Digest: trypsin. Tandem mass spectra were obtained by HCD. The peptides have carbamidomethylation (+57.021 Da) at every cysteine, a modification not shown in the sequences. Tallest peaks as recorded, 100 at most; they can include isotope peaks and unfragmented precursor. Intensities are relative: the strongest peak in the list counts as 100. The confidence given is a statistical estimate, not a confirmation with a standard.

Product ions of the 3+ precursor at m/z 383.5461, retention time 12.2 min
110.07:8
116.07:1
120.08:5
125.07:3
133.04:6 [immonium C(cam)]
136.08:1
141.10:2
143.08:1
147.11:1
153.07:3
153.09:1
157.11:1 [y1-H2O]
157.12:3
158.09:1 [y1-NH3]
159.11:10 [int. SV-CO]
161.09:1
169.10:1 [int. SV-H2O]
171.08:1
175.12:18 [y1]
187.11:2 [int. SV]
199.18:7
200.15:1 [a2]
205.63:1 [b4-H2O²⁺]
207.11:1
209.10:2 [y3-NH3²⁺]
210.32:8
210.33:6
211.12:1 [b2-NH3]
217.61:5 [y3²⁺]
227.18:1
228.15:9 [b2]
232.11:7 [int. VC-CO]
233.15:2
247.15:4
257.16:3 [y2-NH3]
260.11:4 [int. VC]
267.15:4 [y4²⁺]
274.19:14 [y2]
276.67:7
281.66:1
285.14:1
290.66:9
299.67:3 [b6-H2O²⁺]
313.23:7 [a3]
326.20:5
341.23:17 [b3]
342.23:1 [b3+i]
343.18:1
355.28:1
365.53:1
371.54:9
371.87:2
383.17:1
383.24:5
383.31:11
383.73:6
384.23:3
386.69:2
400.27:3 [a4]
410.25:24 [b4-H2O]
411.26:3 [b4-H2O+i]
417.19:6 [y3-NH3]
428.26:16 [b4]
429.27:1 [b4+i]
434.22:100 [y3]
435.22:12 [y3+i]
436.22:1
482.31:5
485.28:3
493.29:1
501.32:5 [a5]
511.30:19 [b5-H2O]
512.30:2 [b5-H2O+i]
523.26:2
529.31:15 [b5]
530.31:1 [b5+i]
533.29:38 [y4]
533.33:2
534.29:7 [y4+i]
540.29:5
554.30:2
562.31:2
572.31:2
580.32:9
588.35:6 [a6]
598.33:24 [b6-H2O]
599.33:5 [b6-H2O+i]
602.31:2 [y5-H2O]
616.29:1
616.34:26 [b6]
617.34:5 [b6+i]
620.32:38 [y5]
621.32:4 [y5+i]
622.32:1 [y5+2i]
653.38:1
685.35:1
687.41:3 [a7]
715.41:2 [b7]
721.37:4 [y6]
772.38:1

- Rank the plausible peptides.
  RAISTSVCVR, probability 0.99